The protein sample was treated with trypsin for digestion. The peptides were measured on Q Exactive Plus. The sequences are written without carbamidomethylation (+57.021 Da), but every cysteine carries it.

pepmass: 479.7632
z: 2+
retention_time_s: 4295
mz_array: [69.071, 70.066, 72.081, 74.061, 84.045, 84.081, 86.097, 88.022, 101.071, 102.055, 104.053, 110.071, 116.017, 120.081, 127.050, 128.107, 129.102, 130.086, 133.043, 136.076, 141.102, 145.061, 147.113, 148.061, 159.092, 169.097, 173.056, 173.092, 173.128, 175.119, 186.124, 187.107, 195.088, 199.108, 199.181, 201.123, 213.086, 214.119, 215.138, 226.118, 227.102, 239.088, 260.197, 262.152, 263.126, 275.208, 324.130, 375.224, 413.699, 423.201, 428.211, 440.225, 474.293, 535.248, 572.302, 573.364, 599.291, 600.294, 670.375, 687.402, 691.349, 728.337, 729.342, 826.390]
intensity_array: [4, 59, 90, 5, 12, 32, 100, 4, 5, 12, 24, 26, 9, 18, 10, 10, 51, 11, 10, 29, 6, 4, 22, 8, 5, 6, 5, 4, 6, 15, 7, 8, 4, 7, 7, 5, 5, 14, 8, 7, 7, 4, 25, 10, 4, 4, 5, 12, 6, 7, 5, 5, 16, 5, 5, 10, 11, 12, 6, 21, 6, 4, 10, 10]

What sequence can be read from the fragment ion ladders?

The 2+ precursor ion, m/z 479.7632, has neutral mass 957.512 Da.

Starting from water plus a proton (19.018), the y series reads from the C-terminus:
y1 147.113: +128.095 = K
y2 260.197: +113.084 = L/I
y3 375.224: +115.027 = D
y4 474.293: +99.069 = V
y5 573.364: +99.071 = V
y6 687.402: +114.038 = N
Beyond the last y ion, up to the whole peptide (MH+): 271.12 = a gap (could be D + R, in either order)

Result: <gap 271.12>NVVDLK, incomplete where a mass is shown. Each L may be isoleucine.

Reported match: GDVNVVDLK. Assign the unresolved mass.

GDV accounts for the 271.12 gap (calc. 271.117).
Its calculated mass is 957.513 Da, and the precursor gives 957.512.

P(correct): 0.99
Ion assignments:
147.113	y1
260.197	y2
375.224	y3
474.293	y4
573.364	y5
687.402	y6
173.056	b2
129.102	y1-18
130.086	y1-17
670.375	y6-17
145.061	a2
428.211	internal-DVNV
72.081	imm(V)
84.081	imm(K-17)
86.097	imm(L/I)